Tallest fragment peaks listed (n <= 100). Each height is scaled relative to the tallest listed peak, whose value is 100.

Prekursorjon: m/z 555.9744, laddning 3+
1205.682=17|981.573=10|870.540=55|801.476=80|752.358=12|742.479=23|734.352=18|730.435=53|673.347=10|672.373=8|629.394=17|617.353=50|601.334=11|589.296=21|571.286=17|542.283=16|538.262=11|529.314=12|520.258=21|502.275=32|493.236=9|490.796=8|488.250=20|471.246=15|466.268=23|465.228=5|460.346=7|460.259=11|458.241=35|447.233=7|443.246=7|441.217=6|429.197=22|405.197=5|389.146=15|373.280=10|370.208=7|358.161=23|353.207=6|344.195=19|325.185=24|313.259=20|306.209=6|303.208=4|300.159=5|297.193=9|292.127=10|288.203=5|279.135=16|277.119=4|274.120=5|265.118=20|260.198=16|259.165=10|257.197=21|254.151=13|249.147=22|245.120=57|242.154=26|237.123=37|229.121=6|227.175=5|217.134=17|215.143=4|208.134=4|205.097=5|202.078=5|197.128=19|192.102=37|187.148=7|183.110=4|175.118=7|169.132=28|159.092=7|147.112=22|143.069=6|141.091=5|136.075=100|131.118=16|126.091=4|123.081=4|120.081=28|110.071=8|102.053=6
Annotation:
m/z 147.112: y1
m/z 260.198: y2
m/z 373.280: y3
m/z 617.353: y5
m/z 730.435: y6
m/z 801.476: y7
m/z 1205.682: y11
m/z 265.118: b2
m/z 589.296: b6
m/z 752.358: b7
m/z 571.286: b6-H2O
m/z 734.352: b7-H2O
m/z 237.123: a2
m/z 254.151: int PVG
m/z 292.127: int GAY
m/z 325.185: int PVGA
m/z 358.161: int IDE
m/z 429.197: int AIDE
m/z 471.246: int IDEI
m/z 488.250: int PVGAY
m/z 601.334: int PVGAYL
m/z 136.075: immonium Y
Best match: YTPVGAYLAIDEIIK
P(correct): 99%
Modifications: none
Chemical formula: C79H124N16O23
Explained intensity: 43%
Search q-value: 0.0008

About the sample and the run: The protease used was trypsin.